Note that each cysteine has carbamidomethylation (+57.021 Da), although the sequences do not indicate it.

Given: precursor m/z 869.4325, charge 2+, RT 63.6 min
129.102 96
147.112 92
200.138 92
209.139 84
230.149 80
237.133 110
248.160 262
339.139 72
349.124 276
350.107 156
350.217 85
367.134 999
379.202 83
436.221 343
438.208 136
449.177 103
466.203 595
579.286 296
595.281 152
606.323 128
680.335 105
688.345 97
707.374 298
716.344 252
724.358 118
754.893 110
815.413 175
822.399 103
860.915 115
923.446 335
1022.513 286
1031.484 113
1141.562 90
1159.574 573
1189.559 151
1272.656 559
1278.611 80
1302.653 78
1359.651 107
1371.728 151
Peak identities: [(147.112, "y1 +K"), (248.160, "y2 +T"), (379.202, "y3 +M"), (436.221, "y4 +G"), (606.323, "y6 +GI"), (707.374, "y7 +T"), (822.399, "y8 +D"), (923.446, "y9 +T"), (1022.513, "y10 +V"), (1159.574, "y11 +H"), (1272.656, "y12 +L"), (1371.728, "y13 +V"), (754.893, "y14++ +H"), (367.134, "b3 +DNH"), (466.203, "b4 +V"), (579.286, "b5 +L"), (716.344, "b6 +H"), (815.413, "b7 +V"), (1031.484, "b9 +TD"), (1189.559, "b11 +TG"), (595.281, "b11++"), (1359.651, "b13 +IG"), (680.335, "b13++"), (129.102, "y1-H2O"), (230.149, "y2-H2O"), (1141.562, "y11-H2O"), (349.124, "b3-H2O"), (350.107, "b3-NH3"), (449.177, "b4-NH3"), (339.139, "a3"), (438.208, "a4"), (860.915, "p-NH3++"), (209.139, "int(HV-CO)"), (237.133, "int(HV)"), (350.217, "int(HVL)")]
Best hit: DNHVLHVTDTGIGMTK, 99%
Mods: none; Molecular formula: C73H120N22O25S; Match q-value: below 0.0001; Protein match: HSP90B (MEDL_30204, A0A8S3S5L7); Protein positions: 143-158; Protein's organism: Mytilus edulis; Measured neutral mass: 1736.850 Da; Order not fixed by the main ion series: D1-N2

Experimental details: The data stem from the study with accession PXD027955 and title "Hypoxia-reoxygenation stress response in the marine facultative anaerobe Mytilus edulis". This sample is of Mytilus edulis origin. Digest: trypsin. Measured on Q Exactive.